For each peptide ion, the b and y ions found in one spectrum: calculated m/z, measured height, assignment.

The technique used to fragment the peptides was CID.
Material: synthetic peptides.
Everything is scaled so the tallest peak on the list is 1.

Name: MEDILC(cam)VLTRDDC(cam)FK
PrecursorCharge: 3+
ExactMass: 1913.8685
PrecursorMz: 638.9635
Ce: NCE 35
MZ=261.090|INT=0.098 = b2
MZ=285.123|INT=0.001 = y4(2+)
MZ=294.181|INT=0.002 = y2
MZ=376.117|INT=0.076 = b3
MZ=420.687|INT=0.010 = y6(2+)
MZ=454.212|INT=0.014 = y3
MZ=471.211|INT=0.039 = y7(2+)
MZ=489.201|INT=0.040 = b4
MZ=527.753|INT=0.021 = y8(2+)
MZ=569.239|INT=0.007 = y4
MZ=577.287|INT=0.023 = y9(2+)
MZ=602.285|INT=0.023 = b5
MZ=616.312|INT=0.004 = b10(2+)
MZ=657.302|INT=0.144 = y10(2+)
MZ=673.826|INT=0.002 = b11(2+)
MZ=684.266|INT=0.009 = y5
MZ=713.844|INT=0.360 = y11(2+)
MZ=731.339|INT=0.007 = b12(2+)
MZ=762.316|INT=0.006 = b6
MZ=770.387|INT=0.136 = y12(2+)
MZ=827.900|INT=1.000 = y13(2+)
MZ=840.367|INT=0.001 = y6
MZ=861.384|INT=0.007 = b7
MZ=892.421|INT=0.364 = y14(2+)
MZ=941.415|INT=0.002 = y7
MZ=974.469|INT=0.005 = b8
MZ=1054.499|INT=0.001 = y8
MZ=1075.516|INT=0.002 = b9
//

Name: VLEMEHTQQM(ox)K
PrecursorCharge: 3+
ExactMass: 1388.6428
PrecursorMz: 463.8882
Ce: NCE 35
MZ=147.113|INT=0.001 = y1
MZ=213.160|INT=0.107 = b2
MZ=275.636|INT=0.001 = y4(2+)
MZ=294.148|INT=0.001 = y2
MZ=326.160|INT=0.002 = y5(2+)
MZ=342.202|INT=0.012 = b3
MZ=370.176|INT=0.002 = b6(2+)
MZ=394.690|INT=0.007 = y6(2+)
MZ=420.700|INT=0.001 = b7(2+)
MZ=422.207|INT=0.002 = y3
MZ=459.211|INT=0.001 = y7(2+)
MZ=473.243|INT=0.001 = b4
MZ=524.731|INT=0.076 = y8(2+)
MZ=548.758|INT=0.007 = b9(2+)
MZ=550.265|INT=0.003 = y4
MZ=589.252|INT=1.000 = y9(2+)
MZ=602.285|INT=0.001 = b5
MZ=622.276|INT=0.001 = b10(2+)
MZ=645.794|INT=0.214 = y10(2+)
MZ=651.313|INT=0.007 = y5
MZ=739.344|INT=0.001 = b6
MZ=788.372|INT=0.003 = y6
MZ=840.392|INT=0.001 = b7
MZ=917.415|INT=0.001 = y7
MZ=968.451|INT=0.001 = b8
MZ=1096.509|INT=0.001 = b9
//

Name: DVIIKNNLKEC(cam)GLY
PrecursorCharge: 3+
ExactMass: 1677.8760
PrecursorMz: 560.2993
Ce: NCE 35
MZ=182.081|INT=0.170 = y1
MZ=215.103|INT=0.086 = b2
MZ=285.186|INT=0.001 = b5(2+)
MZ=295.165|INT=0.011 = y2
MZ=328.187|INT=0.060 = b3
MZ=342.208|INT=0.005 = b6(2+)
MZ=352.187|INT=0.003 = y3
MZ=385.181|INT=0.002 = y6(2+)
MZ=399.229|INT=0.007 = b7(2+)
MZ=441.271|INT=0.086 = b4
MZ=441.723|INT=0.086 = y7(2+)
MZ=455.771|INT=0.048 = b8(2+)
MZ=498.745|INT=0.002 = y8(2+)
MZ=512.217|INT=0.006 = y4
MZ=519.819|INT=0.010 = b9(2+)
MZ=569.366|INT=0.018 = b5
MZ=584.340|INT=0.008 = b10(2+)
MZ=619.814|INT=0.030 = y10(2+)
MZ=641.260|INT=0.011 = y5
MZ=664.356|INT=0.022 = b11(2+)
MZ=676.356|INT=0.222 = y11(2+)
MZ=683.409|INT=0.013 = b6
MZ=692.866|INT=0.126 = b12(2+)
MZ=732.898|INT=0.964 = y12(2+)
MZ=749.408|INT=1.000 = b13(2+)
MZ=769.355|INT=0.061 = y6
MZ=782.432|INT=0.007 = y13(2+)
MZ=797.452|INT=0.022 = b7
MZ=882.439|INT=0.001 = y7
MZ=910.536|INT=0.066 = b8
MZ=996.482|INT=0.001 = y8
MZ=1038.631|INT=0.002 = b9
MZ=1110.525|INT=0.001 = y9
MZ=1167.673|INT=0.001 = b10
MZ=1238.620|INT=0.001 = y10
MZ=1351.704|INT=0.001 = y11
//

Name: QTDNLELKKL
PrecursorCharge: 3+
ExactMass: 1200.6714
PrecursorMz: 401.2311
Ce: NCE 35
MZ=132.102|INT=0.083 = y1
MZ=230.114|INT=0.015 = b2
MZ=251.192|INT=0.288 = y4(2+)
MZ=260.197|INT=0.062 = y2
MZ=315.713|INT=0.238 = y5(2+)
MZ=345.140|INT=0.018 = b3
MZ=388.292|INT=0.080 = y3
MZ=429.276|INT=0.245 = y7(2+)
MZ=459.183|INT=0.009 = b4
MZ=471.748|INT=0.024 = b8(2+)
MZ=486.790|INT=0.272 = y8(2+)
MZ=501.376|INT=0.176 = y4
MZ=535.796|INT=1.000 = b9(2+)
MZ=537.314|INT=0.082 = y9(2+)
MZ=572.267|INT=0.014 = b5
MZ=630.419|INT=0.108 = y5
MZ=701.310|INT=0.007 = b6
MZ=743.503|INT=0.002 = y6
MZ=814.394|INT=0.001 = b7
MZ=857.545|INT=0.001 = y7
MZ=942.489|INT=0.002 = b8
//

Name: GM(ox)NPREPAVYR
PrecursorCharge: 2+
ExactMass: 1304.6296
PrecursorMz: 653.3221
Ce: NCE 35
MZ=205.064|INT=0.014 = b2
MZ=303.174|INT=0.044 = y5(2+)
MZ=319.107|INT=0.020 = b3
MZ=338.182|INT=0.085 = y2
MZ=351.155|INT=0.013 = b6(2+)
MZ=416.160|INT=0.007 = b4
MZ=435.200|INT=0.011 = b8(2+)
MZ=437.251|INT=0.062 = y3
MZ=445.746|INT=0.019 = y7(2+)
MZ=484.735|INT=0.053 = b9(2+)
MZ=494.272|INT=0.682 = y8(2+)
MZ=508.288|INT=0.098 = y4
MZ=551.294|INT=0.145 = y9(2+)
MZ=566.266|INT=0.029 = b10(2+)
MZ=572.261|INT=0.113 = b5
MZ=605.341|INT=1.000 = y5
MZ=624.811|INT=0.021 = y10(2+)
MZ=701.304|INT=0.395 = b6
MZ=734.383|INT=0.199 = y6
MZ=798.356|INT=0.002 = b7
MZ=869.393|INT=0.050 = b8
MZ=890.484|INT=0.006 = y7
MZ=968.462|INT=0.216 = b9
MZ=987.537|INT=0.015 = y8
MZ=1101.580|INT=0.005 = y9
MZ=1131.525|INT=0.191 = b10
//

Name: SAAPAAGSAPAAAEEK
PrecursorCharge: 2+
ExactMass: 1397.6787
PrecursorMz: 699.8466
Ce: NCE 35
MZ=230.114|INT=0.004 = b3
MZ=276.155|INT=0.009 = y2
MZ=327.166|INT=0.006 = b4
MZ=398.203|INT=0.016 = b5
MZ=405.198|INT=0.021 = y3
MZ=437.219|INT=0.006 = y9(2+)
MZ=465.730|INT=0.001 = y10(2+)
MZ=469.241|INT=0.073 = b6
MZ=476.235|INT=0.030 = y4
MZ=501.249|INT=0.002 = y11(2+)
MZ=526.262|INT=0.023 = b7
MZ=536.767|INT=0.001 = y12(2+)
MZ=547.272|INT=0.016 = y5
MZ=585.293|INT=1.000 = y13(2+)
MZ=613.294|INT=0.033 = b8
MZ=618.309|INT=0.004 = y6
MZ=620.812|INT=0.191 = y14(2+)
MZ=656.331|INT=0.005 = y15(2+)
MZ=684.331|INT=0.062 = b9
MZ=715.362|INT=0.172 = y7
MZ=781.384|INT=0.002 = b10
MZ=786.399|INT=0.066 = y8
MZ=852.421|INT=0.010 = b11
MZ=873.431|INT=0.049 = y9
MZ=923.458|INT=0.027 = b12
MZ=930.453|INT=0.222 = y10
MZ=994.495|INT=0.024 = b13
MZ=1001.490|INT=0.055 = y11
MZ=1072.527|INT=0.013 = y12
MZ=1123.538|INT=0.019 = b14
MZ=1169.580|INT=0.034 = y13
MZ=1240.617|INT=0.002 = y14
MZ=1252.580|INT=0.010 = b15
//

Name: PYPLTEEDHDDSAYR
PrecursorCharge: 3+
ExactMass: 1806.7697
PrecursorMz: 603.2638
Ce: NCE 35
MZ=175.119|INT=0.004 = y1
MZ=205.113|INT=0.001 = y3(2+)
MZ=261.123|INT=0.066 = b2
MZ=306.143|INT=0.001 = y5(2+)
MZ=338.182|INT=0.002 = y2
MZ=358.176|INT=0.005 = b3
MZ=409.219|INT=0.002 = y3
MZ=432.186|INT=0.008 = y7(2+)
MZ=471.260|INT=0.004 = b4
MZ=489.699|INT=0.010 = y8(2+)
MZ=496.251|INT=0.013 = y4
MZ=541.743|INT=0.004 = b9(2+)
MZ=554.221|INT=0.004 = y9(2+)
MZ=572.308|INT=0.001 = b5
MZ=611.278|INT=0.008 = y5
MZ=618.742|INT=0.005 = y10(2+)
MZ=656.770|INT=0.002 = b11(2+)
MZ=669.266|INT=0.027 = y11(2+)
MZ=700.286|INT=0.001 = b12(2+)
MZ=701.350|INT=0.002 = b6
MZ=725.808|INT=0.018 = y12(2+)
MZ=726.305|INT=0.018 = y6
MZ=774.334|INT=1.000 = y13(2+)
MZ=817.336|INT=0.001 = b14(2+)
MZ=830.393|INT=0.001 = b7
MZ=855.866|INT=0.027 = y14(2+)
MZ=863.364|INT=0.005 = y7
MZ=945.420|INT=0.004 = b8
MZ=978.391|INT=0.003 = y8
MZ=1107.434|INT=0.002 = y9
MZ=1236.476|INT=0.001 = y10
MZ=1312.533|INT=0.001 = b11
MZ=1337.524|INT=0.001 = y11
MZ=1470.602|INT=0.001 = b13
//

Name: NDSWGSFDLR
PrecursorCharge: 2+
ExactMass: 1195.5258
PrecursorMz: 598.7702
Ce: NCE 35
MZ=175.119|INT=0.018 = y1
MZ=230.077|INT=0.278 = b2
MZ=288.203|INT=0.169 = y2
MZ=317.109|INT=0.121 = b3
MZ=347.680|INT=0.003 = y6(2+)
MZ=403.230|INT=0.097 = y3
MZ=484.235|INT=0.055 = y8(2+)
MZ=503.188|INT=0.097 = b4
MZ=541.749|INT=0.091 = y9(2+)
MZ=550.298|INT=0.148 = y4
MZ=560.210|INT=0.062 = b5
MZ=637.330|INT=0.173 = y5
MZ=647.242|INT=0.041 = b6
MZ=694.352|INT=1.000 = y6
MZ=794.310|INT=0.032 = b7
MZ=880.431|INT=0.531 = y7
MZ=909.337|INT=0.125 = b8
MZ=967.463|INT=0.407 = y8
MZ=1022.421|INT=0.026 = b9
MZ=1082.490|INT=0.009 = y9
//

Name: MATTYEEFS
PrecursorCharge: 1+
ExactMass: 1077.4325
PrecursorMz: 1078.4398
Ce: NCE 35
MZ=304.133|INT=0.004 = b3
MZ=382.161|INT=0.004 = y3
MZ=405.180|INT=0.010 = b4
MZ=511.203|INT=0.014 = y4
MZ=568.244|INT=0.079 = b5
MZ=674.267|INT=0.064 = y5
MZ=697.286|INT=0.178 = b6
MZ=775.314|INT=0.064 = y6
MZ=826.329|INT=0.503 = b7
MZ=876.362|INT=0.113 = y7
MZ=947.399|INT=0.005 = y8
MZ=973.397|INT=1.000 = b8
//